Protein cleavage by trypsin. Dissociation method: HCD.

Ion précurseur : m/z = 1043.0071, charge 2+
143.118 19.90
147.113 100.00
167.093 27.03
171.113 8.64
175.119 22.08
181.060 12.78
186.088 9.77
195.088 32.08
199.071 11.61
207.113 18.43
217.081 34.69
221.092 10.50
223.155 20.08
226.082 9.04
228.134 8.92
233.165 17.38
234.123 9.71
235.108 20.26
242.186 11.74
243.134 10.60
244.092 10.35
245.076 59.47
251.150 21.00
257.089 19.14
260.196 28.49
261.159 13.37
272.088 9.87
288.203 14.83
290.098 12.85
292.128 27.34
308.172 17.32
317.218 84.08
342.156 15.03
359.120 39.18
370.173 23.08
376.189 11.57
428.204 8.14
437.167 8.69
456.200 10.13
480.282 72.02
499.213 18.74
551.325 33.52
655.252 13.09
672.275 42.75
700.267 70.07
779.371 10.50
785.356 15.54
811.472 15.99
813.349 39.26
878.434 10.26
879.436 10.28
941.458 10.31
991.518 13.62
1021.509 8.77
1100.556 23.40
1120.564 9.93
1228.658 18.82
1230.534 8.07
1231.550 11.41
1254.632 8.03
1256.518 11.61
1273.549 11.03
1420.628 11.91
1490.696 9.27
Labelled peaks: 147.113 = y1, 217.081 = a2, 242.186 = y2-H2O, 245.076 = b2, 260.196 = y2, 272.088 = internal SSD-H2O, 290.098 = internal SSD, 308.172 = internal GHL, 317.218 = y3, 342.156 = internal FGH, 359.120 = b3, 376.189 = internal DFL, 437.167 = internal SSDF, 456.200 = internal NFGH, 672.275 = a6, 700.267 = b6, 785.356 = a7, 813.349 = b7, 1230.534 = b11, 1490.696 = b13
Assignment: DENFGHLKSSDFLMFGIK, probability 0.99
PTMs: none
Monoisotopic mass: 2084.0037 Da
Precursor neutral mass: 2084.000 Da
Stretches of unproven order: D1-E2, F4-H6, K8-D11, F12-L13, M14-F15